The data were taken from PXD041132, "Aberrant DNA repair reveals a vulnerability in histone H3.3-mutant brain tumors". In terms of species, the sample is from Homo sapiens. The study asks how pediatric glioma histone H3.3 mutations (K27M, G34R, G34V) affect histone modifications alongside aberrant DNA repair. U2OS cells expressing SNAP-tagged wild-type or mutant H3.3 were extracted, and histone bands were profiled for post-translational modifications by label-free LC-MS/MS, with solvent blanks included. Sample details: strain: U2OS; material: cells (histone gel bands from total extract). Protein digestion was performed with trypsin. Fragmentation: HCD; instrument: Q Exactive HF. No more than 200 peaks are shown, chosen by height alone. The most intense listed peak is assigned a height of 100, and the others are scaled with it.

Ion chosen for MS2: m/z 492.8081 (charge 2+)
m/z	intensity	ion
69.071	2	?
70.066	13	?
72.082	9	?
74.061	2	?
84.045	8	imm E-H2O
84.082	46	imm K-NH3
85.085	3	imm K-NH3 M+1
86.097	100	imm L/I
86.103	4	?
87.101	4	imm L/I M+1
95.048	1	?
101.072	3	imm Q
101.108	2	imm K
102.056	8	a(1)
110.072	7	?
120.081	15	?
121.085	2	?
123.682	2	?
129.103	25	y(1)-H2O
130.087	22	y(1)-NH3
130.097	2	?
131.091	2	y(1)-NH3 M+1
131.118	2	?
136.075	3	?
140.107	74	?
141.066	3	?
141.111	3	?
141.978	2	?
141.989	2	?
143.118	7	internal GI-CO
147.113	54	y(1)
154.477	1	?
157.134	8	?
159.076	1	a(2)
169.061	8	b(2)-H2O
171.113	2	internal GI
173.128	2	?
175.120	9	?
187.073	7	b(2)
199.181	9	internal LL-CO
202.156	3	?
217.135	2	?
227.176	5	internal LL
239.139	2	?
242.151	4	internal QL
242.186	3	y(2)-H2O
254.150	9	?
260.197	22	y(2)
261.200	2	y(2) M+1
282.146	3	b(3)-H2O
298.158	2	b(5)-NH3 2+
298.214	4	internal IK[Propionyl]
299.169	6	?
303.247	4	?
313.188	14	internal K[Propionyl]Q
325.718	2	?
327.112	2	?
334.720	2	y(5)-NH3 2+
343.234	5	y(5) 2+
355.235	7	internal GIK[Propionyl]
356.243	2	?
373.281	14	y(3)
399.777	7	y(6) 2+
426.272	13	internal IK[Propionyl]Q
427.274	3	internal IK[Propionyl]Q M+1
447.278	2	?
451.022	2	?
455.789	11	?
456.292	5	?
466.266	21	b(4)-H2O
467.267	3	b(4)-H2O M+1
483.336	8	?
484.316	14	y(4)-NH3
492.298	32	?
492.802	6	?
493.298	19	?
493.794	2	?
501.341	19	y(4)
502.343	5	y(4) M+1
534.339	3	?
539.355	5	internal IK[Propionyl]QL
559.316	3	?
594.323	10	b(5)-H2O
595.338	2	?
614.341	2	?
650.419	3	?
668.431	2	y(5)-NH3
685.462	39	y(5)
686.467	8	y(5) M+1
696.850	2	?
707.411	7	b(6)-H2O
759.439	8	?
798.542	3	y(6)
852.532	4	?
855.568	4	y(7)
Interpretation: EGIK[Propionyl]QLLK
Estimated probability: 90%
Precursor error: +0.1 ppm
Matched intensity: 64%
Bond coverage: 7 of 7